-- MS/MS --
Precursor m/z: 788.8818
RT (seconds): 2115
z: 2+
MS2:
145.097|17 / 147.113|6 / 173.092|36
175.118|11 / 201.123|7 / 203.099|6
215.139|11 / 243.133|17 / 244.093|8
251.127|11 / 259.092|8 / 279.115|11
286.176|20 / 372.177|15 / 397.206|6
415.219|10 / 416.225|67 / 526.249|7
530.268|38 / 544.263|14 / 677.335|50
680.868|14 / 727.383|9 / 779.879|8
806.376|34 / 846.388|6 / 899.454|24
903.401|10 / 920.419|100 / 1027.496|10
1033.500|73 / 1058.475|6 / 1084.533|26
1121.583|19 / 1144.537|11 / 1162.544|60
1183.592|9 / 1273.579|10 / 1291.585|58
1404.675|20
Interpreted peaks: {"y1": 175.118, "y4": 416.225, "y5": 530.268, "y6": 677.335, "y7": 806.376, "y8": 920.419, "y9": 1033.500, "y10": 1162.544, "y11": 1291.585, "y12": 1404.675, "b2": 173.092, "b3": 286.176, "b4": 415.219, "b5": 544.263, "y8-NH3": 903.401, "y11-H2O": 1273.579, "b4-H2O": 397.206, "b5-H2O": 526.249, "a2": 145.097, "p-H2O 2+": 779.879, "internal LE-CO": 215.139, "internal LE": 243.133, "internal NE": 244.093, "internal EE": 259.092, "internal LEE": 372.177}
Sequence: TALEELNEFNPSGR [very strong, 99%]
Modified residues: none
Chemical formula: C67H105N19O25
Mass error: -2.4 ppm
Backbone bonds with an ion: 10 of 13
Precursor neutral mass: 1575.749 Da
Residues the ladder does not order: T1-A2, P11-G13

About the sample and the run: Origin (species): Arabidopsis thaliana. Conditions of this sample: strain: PSB-D; material: cell suspension culture. Digest: trypsin. Instrument: Q Exactive.